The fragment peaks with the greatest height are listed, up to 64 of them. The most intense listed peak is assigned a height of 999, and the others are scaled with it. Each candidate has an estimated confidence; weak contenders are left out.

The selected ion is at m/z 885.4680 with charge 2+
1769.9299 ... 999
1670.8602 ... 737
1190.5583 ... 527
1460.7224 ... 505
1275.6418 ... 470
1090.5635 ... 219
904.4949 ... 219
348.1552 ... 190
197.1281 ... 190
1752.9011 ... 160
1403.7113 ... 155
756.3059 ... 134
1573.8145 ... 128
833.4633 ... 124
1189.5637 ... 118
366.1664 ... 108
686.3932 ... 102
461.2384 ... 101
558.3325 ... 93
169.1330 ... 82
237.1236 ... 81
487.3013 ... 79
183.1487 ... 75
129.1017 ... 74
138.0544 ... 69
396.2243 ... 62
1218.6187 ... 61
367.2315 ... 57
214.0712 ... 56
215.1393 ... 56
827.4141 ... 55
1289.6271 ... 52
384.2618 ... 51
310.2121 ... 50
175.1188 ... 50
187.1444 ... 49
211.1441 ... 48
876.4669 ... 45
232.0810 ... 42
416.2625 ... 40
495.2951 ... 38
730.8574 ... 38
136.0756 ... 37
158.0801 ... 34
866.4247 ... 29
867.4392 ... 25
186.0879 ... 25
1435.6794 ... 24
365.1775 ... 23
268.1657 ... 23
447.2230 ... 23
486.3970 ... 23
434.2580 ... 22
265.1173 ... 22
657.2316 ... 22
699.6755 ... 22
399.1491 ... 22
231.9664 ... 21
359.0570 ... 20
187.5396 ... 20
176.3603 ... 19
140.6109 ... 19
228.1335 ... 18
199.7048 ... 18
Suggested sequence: LPGVQVTTVDGSPGSEVK (low, 60%); something unlisted (low, 40%)
Peak annotations: parent = 1769.9299, y13 = 1275.6418, y14 = 1403.7113, a2 = 183.1487, y1-H2O = 129.1017, b4 = 367.2315, b2 = 211.1441, parent-H2O^2 = 876.4669, b5 = 495.2951, b3 = 268.1657

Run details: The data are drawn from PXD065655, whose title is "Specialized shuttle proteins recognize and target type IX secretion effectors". Sampled organism(s): Flavobacterium johnsoniae. Sample details: strain: CJ1827 (streptomycin-resistant derivative of ATCC 17061); material: cell lysate; medium: Casitone Yeast Extract (CYE); extract: anti-GFP co-immunoprecipitation after DSSO cross-linking. The proteins had been digested by trypsin. Mass spectrometer used: Q Exactive Plus. Multiply charged fragments may be listed at their singly charged m/z, since the data were charge-deconvoluted.